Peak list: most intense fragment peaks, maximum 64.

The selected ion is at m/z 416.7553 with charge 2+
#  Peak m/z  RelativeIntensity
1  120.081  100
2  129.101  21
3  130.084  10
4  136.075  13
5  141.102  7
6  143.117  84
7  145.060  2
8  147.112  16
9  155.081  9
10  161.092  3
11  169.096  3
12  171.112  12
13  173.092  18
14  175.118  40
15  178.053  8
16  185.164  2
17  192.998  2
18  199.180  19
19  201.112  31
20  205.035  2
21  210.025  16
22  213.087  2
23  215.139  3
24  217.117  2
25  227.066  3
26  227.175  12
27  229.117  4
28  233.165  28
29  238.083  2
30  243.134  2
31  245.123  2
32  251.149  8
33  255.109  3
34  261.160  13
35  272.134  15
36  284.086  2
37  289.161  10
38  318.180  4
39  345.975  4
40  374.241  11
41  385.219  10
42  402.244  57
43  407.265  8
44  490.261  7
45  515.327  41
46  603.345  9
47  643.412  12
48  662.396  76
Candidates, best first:
* GIFLLNR (35%)
* GIFILNR (30%)
* GLFLLNR (30%)
These differ only by I and L, which have the same mass.
Annotated peaks, taking the likeliest candidate:
y1 +R: 175.118
y2 +N: 289.161
y3 +L: 402.244
y4 +L: 515.327
y5 +F: 662.396
b2 +GI: 171.112
b3 +F: 318.180
y2-NH3: 272.134
y3-NH3: 385.219
a2: 143.117
internal LL-CO: 199.180
internal LL: 227.175
internal IF-CO: 233.165
internal IF: 261.160
internal IFL: 374.241
imm F: 120.081

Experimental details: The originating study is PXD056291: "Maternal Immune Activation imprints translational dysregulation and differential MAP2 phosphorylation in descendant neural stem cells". In terms of species, the sample is from Mus musculus. Digestion protease: trypsin. What were the spectra measured on? Q Exactive.